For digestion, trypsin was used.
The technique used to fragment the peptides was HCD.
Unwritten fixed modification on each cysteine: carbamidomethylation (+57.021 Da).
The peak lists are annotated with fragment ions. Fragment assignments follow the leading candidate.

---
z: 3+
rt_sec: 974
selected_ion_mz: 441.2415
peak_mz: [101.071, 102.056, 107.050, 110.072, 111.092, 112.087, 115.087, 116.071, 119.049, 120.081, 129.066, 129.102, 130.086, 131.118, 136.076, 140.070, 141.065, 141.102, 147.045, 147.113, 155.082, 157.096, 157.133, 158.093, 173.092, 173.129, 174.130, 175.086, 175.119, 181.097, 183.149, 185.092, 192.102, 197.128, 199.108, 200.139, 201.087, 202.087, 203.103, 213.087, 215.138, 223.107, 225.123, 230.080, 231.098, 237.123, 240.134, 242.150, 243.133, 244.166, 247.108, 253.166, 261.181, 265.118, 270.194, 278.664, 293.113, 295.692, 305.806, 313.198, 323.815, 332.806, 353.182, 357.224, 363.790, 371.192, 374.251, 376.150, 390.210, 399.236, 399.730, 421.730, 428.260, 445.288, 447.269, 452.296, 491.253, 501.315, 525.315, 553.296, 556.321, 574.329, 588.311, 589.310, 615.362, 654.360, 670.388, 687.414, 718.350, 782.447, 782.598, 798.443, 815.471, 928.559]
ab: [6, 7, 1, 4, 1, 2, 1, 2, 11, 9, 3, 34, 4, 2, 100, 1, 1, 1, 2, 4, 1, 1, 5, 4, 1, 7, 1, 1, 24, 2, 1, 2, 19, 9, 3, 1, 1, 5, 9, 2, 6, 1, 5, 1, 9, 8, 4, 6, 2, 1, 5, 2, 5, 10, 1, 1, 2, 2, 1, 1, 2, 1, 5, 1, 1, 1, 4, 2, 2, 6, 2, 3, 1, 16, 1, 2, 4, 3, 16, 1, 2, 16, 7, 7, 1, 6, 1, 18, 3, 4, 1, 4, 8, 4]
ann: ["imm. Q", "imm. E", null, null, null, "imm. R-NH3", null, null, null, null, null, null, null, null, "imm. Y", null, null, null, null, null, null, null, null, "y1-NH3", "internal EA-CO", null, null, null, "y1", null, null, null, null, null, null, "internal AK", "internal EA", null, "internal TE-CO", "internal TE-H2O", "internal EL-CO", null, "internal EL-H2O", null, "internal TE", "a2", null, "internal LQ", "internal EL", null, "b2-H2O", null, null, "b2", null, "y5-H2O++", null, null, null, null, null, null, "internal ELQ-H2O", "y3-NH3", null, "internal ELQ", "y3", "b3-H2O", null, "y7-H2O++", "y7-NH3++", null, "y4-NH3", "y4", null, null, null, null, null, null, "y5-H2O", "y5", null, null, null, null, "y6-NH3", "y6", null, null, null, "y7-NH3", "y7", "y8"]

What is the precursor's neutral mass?
Subtract 1.00728 from the m/z and multiply the result by 3: 1320.703 Da.

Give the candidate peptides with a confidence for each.
  YTELQLEAAKR (confidence 0.99)